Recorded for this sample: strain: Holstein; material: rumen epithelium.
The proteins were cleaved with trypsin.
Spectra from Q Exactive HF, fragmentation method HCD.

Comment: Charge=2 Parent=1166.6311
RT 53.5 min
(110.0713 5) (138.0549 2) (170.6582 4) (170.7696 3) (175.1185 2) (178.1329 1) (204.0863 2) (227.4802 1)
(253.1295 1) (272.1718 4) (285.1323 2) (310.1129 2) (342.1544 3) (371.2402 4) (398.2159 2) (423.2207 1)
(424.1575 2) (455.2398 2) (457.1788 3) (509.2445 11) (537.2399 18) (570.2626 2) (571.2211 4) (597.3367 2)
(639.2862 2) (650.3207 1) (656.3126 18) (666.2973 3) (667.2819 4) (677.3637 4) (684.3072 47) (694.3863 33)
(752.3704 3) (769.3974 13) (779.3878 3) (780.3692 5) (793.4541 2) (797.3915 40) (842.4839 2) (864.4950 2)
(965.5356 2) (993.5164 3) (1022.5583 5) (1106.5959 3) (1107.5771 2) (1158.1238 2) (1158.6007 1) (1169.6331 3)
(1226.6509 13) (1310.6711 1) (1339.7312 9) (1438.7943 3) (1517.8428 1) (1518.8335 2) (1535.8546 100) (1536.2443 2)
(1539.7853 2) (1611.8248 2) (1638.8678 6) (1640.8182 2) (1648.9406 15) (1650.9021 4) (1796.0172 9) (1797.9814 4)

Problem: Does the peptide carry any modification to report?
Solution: No modifications to list.

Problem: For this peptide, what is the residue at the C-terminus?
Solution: That is arginine (R).

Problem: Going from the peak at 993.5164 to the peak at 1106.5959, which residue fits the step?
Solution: The gap comes to 113.0795. The residue that fits is leucine or isoleucine (L/I), residue mass 113.0841.

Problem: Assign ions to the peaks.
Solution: 175.12 [y1 +R], 272.17 [y2 +P], 371.24 [y3 +V], 597.34 [y5 +PE], 694.39 [y6 +P], 793.45 [y7 +V], 864.50 [y8 +A], 965.54 [y9 +T], 1022.56 [y10 +G], 1169.63 [y11 +F], 1226.65 [y12 +G], 1339.73 [y13 +L], 1438.79 [y14 +V], 1535.85 [y15 +P], 1648.94 [y16 +I], 1796.02 [y17 +F], 537.24 [b5], 684.31 [b6 +F], 797.39 [b7 +I], 993.52 [b9 +PV], 1106.60 [b10 +L], 1310.67 [b12 +GF], 1539.79 [b15 +GTA], 1638.87 [b16 +V], 677.36 [y6-NH3], 1517.84 [y15-H2O], 1518.83 [y15-NH3], 666.30 [b6-H2O], 667.28 [b6-NH3], 779.39 [b7-H2O], 780.37 [b7-NH3], 509.24 [a5], 656.31 [a6], 769.40 [a7], 1158.12 [parent-NH3 2+], 285.13 [int. HF], 310.11 [int. DGH], 342.15 [int. GHF], 398.22 [int. HFI], 423.22 [int. VPPE], 424.16 [int. NDGH], 455.24 [int. GHFI], 457.18 [int. DGHF], 110.07 [immonium H]

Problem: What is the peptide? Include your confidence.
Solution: LNDGHFIPVLGFGTAVPPEVPR
Confidence: 0.99
Alternatives: none in contention

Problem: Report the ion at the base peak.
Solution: Ion: y15. m/z: 1535.8546. Corresponds to the last 15 residues (PVLGFGTAVPPEVPR), charge 1+.

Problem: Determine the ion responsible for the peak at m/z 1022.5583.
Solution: m/z 1022.5583 is assigned as y10, that is, the last 10 residues (GTAVPPEVPR), charge 1+.

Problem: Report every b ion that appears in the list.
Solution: b5, b6, b7, b9, b10, b12, b15 and b16.